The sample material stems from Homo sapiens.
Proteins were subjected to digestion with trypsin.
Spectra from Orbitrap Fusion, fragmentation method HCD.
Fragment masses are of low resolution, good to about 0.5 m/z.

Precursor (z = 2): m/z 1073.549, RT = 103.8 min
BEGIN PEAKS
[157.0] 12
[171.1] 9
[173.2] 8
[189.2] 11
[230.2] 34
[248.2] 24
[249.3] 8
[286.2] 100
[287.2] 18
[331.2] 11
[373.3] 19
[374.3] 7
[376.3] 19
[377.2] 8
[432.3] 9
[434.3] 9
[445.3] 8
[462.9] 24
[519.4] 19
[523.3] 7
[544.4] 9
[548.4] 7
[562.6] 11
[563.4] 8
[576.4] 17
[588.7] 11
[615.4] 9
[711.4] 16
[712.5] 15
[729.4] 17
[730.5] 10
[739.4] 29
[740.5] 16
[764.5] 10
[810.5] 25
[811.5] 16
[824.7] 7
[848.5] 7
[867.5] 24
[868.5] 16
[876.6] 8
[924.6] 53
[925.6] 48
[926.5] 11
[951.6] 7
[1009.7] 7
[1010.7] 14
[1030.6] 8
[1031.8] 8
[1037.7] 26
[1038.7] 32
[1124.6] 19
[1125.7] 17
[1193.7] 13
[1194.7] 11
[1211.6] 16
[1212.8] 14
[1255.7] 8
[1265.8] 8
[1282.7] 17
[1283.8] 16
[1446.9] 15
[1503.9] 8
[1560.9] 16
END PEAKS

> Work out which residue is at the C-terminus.
L/I, leucine or isoleucine.

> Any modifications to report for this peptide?
Yes - a TMT 6/10/11-plex tag on the N-terminus.

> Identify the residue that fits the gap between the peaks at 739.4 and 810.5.
gap=71.1; residue=alanine (A); residue mass=71.0

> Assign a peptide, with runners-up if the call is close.
[+229.1629]-TTSGYAGGLSSAYGGLTSPGL - very strong

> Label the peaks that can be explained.
y2-H2O	171.1
y2	189.2
y3	286.2
b1	331.2
y4	373.3
b2	432.3
b3	519.4
a4	548.4
b4	576.4
a5	711.4
b5	739.4
b5 isotope	740.5
b6	810.5
b6 isotope	811.5
b7	867.5
b7 isotope	868.5
b8	924.6
a9	1009.7
b9	1037.7
b10	1124.6
b11-H2O	1193.7
b11-H2O isotope	1194.7
b11	1211.6
b11 isotope	1212.8
b12	1282.7
b12 isotope	1283.8